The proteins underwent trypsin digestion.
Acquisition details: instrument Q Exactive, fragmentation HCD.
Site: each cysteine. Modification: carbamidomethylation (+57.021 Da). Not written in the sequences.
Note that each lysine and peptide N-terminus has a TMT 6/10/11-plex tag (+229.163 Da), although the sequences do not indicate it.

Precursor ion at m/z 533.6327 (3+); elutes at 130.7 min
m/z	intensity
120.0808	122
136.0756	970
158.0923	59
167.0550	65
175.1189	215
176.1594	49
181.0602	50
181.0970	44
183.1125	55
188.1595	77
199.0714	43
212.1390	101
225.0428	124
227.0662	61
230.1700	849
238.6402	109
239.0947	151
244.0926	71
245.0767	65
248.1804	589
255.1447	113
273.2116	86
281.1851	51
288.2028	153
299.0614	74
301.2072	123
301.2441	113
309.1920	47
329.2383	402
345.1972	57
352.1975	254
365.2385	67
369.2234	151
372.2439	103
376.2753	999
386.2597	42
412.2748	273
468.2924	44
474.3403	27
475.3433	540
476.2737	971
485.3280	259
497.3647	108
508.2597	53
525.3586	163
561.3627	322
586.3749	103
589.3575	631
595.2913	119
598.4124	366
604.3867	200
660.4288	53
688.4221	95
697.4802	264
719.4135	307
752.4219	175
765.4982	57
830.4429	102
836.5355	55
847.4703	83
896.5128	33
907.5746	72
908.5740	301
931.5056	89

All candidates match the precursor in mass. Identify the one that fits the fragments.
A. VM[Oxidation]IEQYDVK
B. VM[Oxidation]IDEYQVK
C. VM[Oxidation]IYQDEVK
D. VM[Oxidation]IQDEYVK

Best fit: C

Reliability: 99%
Ion assignments: 376.2753 = y(1), 475.3433 = y(2), 604.3867 = y(3), 719.4135 = y(4), 847.4703 = y(5), 329.2383 = b(1), 476.2737 = b(2), 589.3575 = b(3), 752.4219 = b(4), 586.3749 = y(3)-H2O, 830.4429 = y(5)-NH3, 412.2748 = b(2)-CH4SO, 525.3586 = b(3)-CH4SO, 688.4221 = b(4)-CH4SO, 931.5056 = b(6)-CH4SO, 301.2441 = a(1), 561.3627 = a(3), 227.0662 = internal DE-H2O, 244.0926 = internal QD, 245.0767 = internal DE, 136.0756 = imm. Y, 230.1700 = whole tag
Likely also present: AALLVPPR [z=2] - 175.1189 = y(1), 369.2234 = y(3), 372.2439 = b(2), 468.2924 = y(4), 485.3280 = b(3), 598.4124 = b(4), 697.4802 = b(5), 765.4982 = y(7)